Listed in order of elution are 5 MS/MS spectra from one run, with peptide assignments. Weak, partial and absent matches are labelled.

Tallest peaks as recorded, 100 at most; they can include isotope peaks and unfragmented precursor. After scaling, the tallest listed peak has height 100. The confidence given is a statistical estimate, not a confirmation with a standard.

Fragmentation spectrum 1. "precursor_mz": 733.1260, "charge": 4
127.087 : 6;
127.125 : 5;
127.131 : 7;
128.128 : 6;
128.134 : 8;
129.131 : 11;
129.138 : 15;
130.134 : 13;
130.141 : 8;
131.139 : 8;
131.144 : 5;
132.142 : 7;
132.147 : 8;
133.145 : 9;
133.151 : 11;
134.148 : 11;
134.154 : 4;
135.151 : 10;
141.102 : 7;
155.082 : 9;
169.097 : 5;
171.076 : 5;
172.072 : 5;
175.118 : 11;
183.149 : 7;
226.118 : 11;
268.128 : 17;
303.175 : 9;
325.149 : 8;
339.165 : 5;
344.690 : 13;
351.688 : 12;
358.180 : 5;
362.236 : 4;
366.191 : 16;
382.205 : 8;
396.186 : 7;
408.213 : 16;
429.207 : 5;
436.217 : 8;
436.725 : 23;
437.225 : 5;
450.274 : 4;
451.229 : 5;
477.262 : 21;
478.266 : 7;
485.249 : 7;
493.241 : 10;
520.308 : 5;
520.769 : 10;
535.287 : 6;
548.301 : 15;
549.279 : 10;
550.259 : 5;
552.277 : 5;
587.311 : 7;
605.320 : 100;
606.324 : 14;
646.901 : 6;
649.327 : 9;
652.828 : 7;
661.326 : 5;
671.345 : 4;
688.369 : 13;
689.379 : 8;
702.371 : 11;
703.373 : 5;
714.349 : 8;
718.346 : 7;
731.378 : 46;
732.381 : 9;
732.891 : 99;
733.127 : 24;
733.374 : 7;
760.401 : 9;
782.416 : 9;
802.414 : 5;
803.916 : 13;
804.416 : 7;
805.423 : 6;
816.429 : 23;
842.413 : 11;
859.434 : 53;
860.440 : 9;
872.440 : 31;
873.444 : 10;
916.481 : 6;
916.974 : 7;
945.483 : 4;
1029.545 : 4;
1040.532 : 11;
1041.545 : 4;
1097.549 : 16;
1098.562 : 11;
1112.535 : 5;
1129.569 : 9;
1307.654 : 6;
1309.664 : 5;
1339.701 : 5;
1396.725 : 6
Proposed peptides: no reliable match
Observed mass: 2928.475 Da

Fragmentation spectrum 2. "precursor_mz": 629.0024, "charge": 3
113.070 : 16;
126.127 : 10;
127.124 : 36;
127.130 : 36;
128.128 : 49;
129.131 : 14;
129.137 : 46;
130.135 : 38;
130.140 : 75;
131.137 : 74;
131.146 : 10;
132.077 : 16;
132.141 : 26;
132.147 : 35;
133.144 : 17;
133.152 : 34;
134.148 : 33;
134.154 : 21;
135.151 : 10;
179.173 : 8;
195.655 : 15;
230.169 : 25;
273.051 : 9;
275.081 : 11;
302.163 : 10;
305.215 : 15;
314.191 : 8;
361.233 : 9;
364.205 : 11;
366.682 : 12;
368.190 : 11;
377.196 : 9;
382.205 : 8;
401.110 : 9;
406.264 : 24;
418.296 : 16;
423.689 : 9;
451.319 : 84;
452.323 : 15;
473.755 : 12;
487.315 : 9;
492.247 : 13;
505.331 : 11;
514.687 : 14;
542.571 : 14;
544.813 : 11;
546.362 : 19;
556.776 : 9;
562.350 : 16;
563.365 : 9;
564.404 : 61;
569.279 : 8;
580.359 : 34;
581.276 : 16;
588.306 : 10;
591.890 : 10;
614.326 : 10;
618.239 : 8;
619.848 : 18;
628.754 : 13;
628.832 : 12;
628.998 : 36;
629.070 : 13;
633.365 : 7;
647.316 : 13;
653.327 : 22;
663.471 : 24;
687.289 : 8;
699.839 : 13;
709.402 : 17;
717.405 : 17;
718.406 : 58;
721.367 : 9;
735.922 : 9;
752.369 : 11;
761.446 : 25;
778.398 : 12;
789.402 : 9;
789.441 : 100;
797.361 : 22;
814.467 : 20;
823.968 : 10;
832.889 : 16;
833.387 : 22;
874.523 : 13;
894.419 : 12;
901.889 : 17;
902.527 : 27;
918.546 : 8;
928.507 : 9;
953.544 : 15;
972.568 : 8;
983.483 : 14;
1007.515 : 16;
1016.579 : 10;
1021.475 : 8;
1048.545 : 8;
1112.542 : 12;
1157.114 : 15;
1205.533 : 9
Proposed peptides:
#1 (+304.21)-IQN(+0.98)GALNC(+57.02)EEK(+304.21) (prob. 95%)
Mass error: -2.9 ppm
Explained intensity: 53%
Protein: Microtubule-actin cross-linking factor 1, isoforms 1/2/3/4/5 (MACF1, Q9UPN3)
Observed mass: 1883.985 Da
Fragment assignments:
126.13 → reporter
127.12 → reporter
127.13 → reporter
128.13 → reporter
129.13 → reporter
129.14 → reporter
130.14 → reporter
130.14 → reporter
131.14 → reporter
131.15 → reporter
132.14 → reporter
132.15 → reporter
133.14 → reporter
133.15 → reporter
134.15 → reporter
134.15 → reporter
135.15 → reporter
305.22 → whole tag
418.30 → b1
451.32 → y1
452.32 → y1 13C
492.25 → y5^2
546.36 → b2
562.35 → y2-18
580.36 → y2
709.40 → y3
718.41 → b4
761.45 → a5
789.44 → b5
902.53 → b6
983.48 → y5
1016.58 → b7

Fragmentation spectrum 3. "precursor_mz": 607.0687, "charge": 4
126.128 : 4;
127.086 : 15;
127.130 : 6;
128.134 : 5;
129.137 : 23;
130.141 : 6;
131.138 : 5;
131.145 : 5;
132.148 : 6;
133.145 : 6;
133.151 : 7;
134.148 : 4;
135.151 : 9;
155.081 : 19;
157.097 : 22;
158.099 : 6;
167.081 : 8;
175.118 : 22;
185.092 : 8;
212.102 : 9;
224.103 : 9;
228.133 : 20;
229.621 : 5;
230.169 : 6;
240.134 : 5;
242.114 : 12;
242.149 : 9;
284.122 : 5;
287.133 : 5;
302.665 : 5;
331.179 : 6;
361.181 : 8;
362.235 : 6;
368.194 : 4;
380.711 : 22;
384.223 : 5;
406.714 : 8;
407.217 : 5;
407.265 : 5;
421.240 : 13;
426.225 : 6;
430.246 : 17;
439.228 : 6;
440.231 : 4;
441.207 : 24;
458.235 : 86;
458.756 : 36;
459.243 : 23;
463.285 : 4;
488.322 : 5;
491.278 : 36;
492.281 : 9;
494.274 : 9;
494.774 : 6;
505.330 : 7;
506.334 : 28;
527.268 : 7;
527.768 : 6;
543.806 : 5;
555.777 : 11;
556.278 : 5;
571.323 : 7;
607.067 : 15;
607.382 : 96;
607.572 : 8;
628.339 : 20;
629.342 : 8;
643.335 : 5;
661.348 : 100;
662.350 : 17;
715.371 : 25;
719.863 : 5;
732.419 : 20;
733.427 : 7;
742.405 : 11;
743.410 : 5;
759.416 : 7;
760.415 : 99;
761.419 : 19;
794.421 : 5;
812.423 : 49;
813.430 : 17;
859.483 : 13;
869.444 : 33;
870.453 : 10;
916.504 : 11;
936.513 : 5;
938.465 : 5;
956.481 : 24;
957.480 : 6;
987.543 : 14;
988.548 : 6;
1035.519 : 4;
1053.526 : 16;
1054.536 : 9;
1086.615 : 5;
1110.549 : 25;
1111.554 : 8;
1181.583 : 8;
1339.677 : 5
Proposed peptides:
#1 (+304.21)-GEP(+15.99)GVVGAVGTAGPSGPSGLPGER (prob. 75%)
Observed mass: 2424.246 Da
Fragment assignments:
126.13 → reporter
127.09 → internal GP-28
127.13 → reporter
128.13 → reporter
129.14 → reporter
130.14 → reporter
131.14 → reporter
131.15 → reporter
132.15 → reporter
133.15 → reporter
133.15 → reporter
134.15 → reporter
135.15 → reporter
155.08 → internal GP
157.10 → internal GV
158.10 → internal GV 13C
167.08 → internal PS-18
175.12 → y1
185.09 → internal PS
224.10 → internal GPS-18
228.13 → internal VGA
229.62 → y4^2
242.11 → internal GPS
284.12 → internal PGE
287.13 → y2-17
361.18 → y3
362.24 → b1
406.71 → y8^2
407.22 → y8^2 13C
426.23 → y9-18^2
441.21 → y4-17
458.24 → y4
459.24 → y4 13C
463.29 → a2
491.28 → b2
492.28 → b2 13C
527.27 → y11^2
527.77 → y11^2 13C
555.78 → y12^2
556.28 → y12^2 13C
571.32 → y5
607.07 → precursor^4
628.34 → y6
629.34 → y6 13C
643.34 → b4-18
661.35 → b4
662.35 → b4 13C
715.37 → y7
719.86 → y16^2
732.42 → a5
733.43 → a5 13C
742.41 → b5-18
743.41 → b5-18 13C
760.42 → b5
761.42 → b5 13C
794.42 → y8-18
812.42 → y8
813.43 → y8 13C
859.48 → b6
869.44 → y9
870.45 → y9 13C
916.50 → b7
938.47 → y10-18
956.48 → y10
957.48 → y10 13C
987.54 → b8
988.55 → b8 13C
1035.52 → y11-18
1053.53 → y11
1054.54 → y11 13C
1086.62 → b9
1110.55 → y12
1111.55 → y12 13C
1181.58 → y13

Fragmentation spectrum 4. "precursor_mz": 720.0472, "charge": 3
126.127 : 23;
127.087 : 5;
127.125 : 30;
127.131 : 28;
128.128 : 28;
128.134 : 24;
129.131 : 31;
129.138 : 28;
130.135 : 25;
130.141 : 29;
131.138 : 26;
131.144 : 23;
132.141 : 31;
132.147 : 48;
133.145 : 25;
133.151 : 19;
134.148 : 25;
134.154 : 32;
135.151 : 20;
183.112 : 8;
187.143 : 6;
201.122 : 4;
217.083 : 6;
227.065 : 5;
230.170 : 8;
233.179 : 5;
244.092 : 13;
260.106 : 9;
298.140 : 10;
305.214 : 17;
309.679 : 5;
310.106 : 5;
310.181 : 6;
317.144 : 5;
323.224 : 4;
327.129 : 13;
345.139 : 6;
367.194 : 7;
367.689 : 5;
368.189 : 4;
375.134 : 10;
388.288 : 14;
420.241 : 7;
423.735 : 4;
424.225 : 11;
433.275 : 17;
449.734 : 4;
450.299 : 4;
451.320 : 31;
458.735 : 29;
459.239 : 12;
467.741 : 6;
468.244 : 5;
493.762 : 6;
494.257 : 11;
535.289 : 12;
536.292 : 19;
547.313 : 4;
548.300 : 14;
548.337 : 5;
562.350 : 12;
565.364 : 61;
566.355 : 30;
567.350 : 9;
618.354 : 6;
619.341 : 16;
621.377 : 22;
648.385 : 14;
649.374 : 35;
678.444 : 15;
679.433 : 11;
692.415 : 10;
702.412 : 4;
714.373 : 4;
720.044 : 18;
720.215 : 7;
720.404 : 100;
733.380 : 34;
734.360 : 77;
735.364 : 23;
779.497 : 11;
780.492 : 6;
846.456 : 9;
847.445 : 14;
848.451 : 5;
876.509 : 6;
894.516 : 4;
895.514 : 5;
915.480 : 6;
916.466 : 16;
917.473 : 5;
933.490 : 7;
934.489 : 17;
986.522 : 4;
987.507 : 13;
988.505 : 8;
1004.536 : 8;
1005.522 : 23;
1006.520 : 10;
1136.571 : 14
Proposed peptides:
#1 (+304.21)-QN(+0.98)ADISAMQDTINK(+304.21) (prob. 85%)
Mass error: -1.6 ppm
Explained intensity: 60%
Protein: Neurofilament light polypeptide (NEFL, P07196)
Observed mass: 2157.120 Da
Fragment assignments:
126.13 → reporter
127.13 → reporter
127.13 → reporter
128.13 → reporter
128.13 → reporter
129.13 → reporter
129.14 → reporter
130.14 → reporter
130.14 → reporter
131.14 → reporter
131.14 → reporter
132.14 → reporter
132.15 → reporter
133.15 → reporter
133.15 → reporter
134.15 → reporter
134.15 → reporter
135.15 → reporter
305.21 → whole tag
327.13 → internal QDT-18
345.14 → internal QDT
375.13 → internal MQD
433.28 → b1
451.32 → y1
548.30 → b2
548.34 → y2-17
565.36 → y2
619.34 → b3
678.44 → y3
714.37 → precursor-17^3
734.36 → b4
735.36 → b4 13C
779.50 → y4
847.45 → b5
848.45 → b5 13C
876.51 → y5-18
894.52 → y5
916.47 → b6-18
917.47 → b6-18 13C
934.49 → b6
987.51 → b7-18
988.51 → b7-18 13C
1005.52 → b7
1006.52 → b7 13C
1136.57 → b8

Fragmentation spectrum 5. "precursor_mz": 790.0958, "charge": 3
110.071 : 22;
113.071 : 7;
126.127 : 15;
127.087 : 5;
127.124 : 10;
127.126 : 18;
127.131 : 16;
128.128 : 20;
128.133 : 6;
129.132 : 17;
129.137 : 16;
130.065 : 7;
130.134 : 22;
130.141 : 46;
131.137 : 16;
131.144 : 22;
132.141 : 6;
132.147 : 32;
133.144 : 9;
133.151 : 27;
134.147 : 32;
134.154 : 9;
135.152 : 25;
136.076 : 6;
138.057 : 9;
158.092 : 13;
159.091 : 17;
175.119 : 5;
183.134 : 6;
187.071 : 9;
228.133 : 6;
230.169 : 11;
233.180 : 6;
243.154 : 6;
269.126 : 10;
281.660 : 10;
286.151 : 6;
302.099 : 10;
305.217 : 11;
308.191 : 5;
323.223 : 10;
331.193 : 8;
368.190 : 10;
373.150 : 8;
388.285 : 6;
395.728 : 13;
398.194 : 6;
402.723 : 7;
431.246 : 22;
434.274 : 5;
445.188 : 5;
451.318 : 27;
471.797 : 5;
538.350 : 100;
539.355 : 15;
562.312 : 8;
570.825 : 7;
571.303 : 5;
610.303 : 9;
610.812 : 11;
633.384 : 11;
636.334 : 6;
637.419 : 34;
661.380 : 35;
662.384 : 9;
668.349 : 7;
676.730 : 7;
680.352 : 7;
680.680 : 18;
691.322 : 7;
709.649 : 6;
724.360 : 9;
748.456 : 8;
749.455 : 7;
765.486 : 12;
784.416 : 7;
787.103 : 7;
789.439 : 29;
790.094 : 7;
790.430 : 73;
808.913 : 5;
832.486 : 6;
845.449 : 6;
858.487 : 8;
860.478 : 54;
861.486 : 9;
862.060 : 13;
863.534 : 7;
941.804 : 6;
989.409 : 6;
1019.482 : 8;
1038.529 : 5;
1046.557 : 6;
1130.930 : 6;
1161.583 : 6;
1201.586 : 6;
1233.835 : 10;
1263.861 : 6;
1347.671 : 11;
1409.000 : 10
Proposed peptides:
#1 (+304.21)-QEVQAWDGEVRQVSK(+304.21) isolated at M+1 (prob. 50%)
#2 (+304.21)-QEVQAWDGEVRQ(+0.98)VSK(+304.21) (prob. 40%)
Deamidation and a 13C precursor both add about 1 Da.
Protein: Ubiquitin carboxyl-terminal hydrolase 5 (USP5, P45974)
Observed mass: 2367.266 Da (M+1 peak)
Fragment assignments (first sequence):
126.13 → reporter
127.12 → reporter
127.13 → reporter
127.13 → reporter
128.13 → reporter
128.13 → reporter
129.13 → reporter
129.14 → reporter
130.13 → reporter
130.14 → reporter
131.14 → reporter
131.14 → reporter
132.14 → reporter
132.15 → reporter
133.14 → reporter
133.15 → reporter
134.15 → reporter
134.15 → reporter
135.15 → reporter
159.09 → immonium W
302.10 → internal DGE
373.15 → internal AWD
451.32 → y1
538.35 → y2
539.36 → y2 13C
562.31 → b2
633.38 → a3
637.42 → y3
661.38 → b3
662.38 → b3 13C
748.46 → y4-17
749.46 → y4-17 13C
832.49 → a5
845.45 → y12-17^2
860.48 → b5
861.49 → b5 13C
1046.56 → b6
1161.58 → b7
1201.59 → b8-17

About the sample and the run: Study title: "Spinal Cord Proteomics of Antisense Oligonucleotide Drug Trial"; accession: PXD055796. This sample is of Homo sapiens origin. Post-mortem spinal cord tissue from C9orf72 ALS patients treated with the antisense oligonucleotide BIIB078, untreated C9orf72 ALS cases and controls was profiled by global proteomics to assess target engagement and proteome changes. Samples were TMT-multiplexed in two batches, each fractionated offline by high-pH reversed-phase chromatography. Cleavage enzyme: trypsin. Fragment spectra were generated by HCD and measured on Orbitrap Astral.